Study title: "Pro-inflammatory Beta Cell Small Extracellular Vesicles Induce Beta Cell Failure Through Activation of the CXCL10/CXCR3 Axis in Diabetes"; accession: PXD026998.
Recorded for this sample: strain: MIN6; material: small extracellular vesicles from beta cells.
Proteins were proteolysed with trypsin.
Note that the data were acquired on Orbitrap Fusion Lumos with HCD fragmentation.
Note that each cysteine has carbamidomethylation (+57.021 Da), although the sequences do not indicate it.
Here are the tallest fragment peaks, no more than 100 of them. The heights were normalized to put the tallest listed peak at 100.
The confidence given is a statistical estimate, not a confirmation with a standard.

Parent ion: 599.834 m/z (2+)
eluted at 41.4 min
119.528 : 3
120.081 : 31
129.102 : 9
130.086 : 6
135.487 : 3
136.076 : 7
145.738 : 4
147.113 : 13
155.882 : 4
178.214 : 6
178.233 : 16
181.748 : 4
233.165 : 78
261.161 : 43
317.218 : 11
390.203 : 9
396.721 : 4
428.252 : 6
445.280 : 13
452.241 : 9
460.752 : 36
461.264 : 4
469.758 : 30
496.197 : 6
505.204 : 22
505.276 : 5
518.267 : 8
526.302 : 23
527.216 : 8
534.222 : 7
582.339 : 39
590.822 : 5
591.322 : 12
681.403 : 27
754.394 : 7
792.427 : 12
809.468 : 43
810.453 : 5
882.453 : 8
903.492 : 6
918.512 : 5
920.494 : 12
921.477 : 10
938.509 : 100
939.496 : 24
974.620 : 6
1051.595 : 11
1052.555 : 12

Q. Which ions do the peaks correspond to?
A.
- y1 +K, 147.113
- y3 +GI, 317.218
- y4 +Q, 445.280
- y5 +H, 582.339
- y6 +V, 681.403
- y7 +Q, 809.468
- y8 +E, 938.509
- y8++, 469.758
- y9 +L, 1051.595
- y9++, 526.302
- b2 +FL, 261.161
- b3 +E, 390.203
- b4 +Q, 518.267
- b6 +VH, 754.394
- b7 +Q, 882.453
- b9 +GI, 1052.555
- y1-H2O, 129.102
- y1-NH3, 130.086
- y4-NH3, 428.252
- y7-NH3++, 396.721
- y8-H2O, 920.494
- y8-NH3, 921.477
- y8-H2O++, 460.752
- a2, 233.165
- precursor-NH3++, 591.322
- immonium F, 120.081

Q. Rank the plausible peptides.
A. FLEQVHQGIK - very strong, 99%